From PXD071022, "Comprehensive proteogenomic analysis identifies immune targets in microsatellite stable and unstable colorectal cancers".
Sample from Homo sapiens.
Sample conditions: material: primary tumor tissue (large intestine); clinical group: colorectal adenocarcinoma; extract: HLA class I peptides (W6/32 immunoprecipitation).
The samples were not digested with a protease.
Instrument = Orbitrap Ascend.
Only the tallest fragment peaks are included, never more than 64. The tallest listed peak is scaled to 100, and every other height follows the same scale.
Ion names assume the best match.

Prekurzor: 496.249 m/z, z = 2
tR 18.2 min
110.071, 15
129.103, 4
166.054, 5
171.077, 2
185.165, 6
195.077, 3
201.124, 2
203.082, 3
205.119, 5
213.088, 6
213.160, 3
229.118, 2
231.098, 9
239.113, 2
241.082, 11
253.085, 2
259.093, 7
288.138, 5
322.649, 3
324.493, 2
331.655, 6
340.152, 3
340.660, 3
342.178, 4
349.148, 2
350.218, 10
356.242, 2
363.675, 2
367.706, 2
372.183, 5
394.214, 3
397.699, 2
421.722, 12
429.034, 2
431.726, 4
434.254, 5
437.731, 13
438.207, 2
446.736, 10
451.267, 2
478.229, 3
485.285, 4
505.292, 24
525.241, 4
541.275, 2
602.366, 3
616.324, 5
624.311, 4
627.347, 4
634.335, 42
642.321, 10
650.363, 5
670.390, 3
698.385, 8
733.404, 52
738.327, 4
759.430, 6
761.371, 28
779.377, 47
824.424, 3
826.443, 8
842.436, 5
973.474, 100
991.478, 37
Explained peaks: 434.25 (y3), 505.29 (y4), 634.34 (y5), 733.40 (y6), 431.73 (y7²⁺), 259.09 (b2), 842.44 (b7), 421.72 (b7²⁺), 616.32 (y5-H2O), 241.08 (b2-H2O), 340.15 (b3-H2O), 824.42 (b7-H2O), 231.10 (a2), 356.24 (int ARK), 485.29 (int EARK)
Possible peptides:
1) EEVEARKM [very high, 99%]
PTMs: none
Elemental formula: C40H70N12O15S
Bonds covered: 6 of 7
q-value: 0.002
From protein: Centrosomal protein of 170 kDa (CEP170, Q5SW79)
Residues: 512-519
Taxon: Homo sapiens